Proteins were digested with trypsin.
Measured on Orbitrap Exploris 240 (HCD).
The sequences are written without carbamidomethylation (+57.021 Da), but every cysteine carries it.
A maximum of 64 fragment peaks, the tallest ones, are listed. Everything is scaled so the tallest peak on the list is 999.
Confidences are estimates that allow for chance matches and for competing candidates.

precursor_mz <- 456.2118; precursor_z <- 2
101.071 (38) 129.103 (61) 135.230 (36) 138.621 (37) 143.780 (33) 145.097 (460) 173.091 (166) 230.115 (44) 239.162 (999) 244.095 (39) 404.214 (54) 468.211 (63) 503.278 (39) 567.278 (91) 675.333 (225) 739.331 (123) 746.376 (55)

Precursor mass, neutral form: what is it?
Taking the proton mass 1.00728 off the m/z and then multiplying by 2 gives 910.409 Da.

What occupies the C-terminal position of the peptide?
The residue is lysine (K).

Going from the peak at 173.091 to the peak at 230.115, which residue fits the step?
The step is 57.024; glycine (G) has residue mass 57.021 and matches it.

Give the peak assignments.
468.211 -> y4, 567.278 -> y5 +V, 739.331 -> y7 +GD, 173.091 -> b2 +TA, 230.115 -> b3 +G, 129.103 -> y1-H2O, 404.214 -> y4-CH4SO, 503.278 -> y5-CH4SO, 675.333 -> y7-CH4SO, 145.097 -> a2

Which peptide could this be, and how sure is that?
TAGDVSSM[Oxidation]K (prob. 99%)

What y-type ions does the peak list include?
y4, y5 and y7.

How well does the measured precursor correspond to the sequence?
m/z calculated: 456.2106. Resulting error: +2.7 ppm.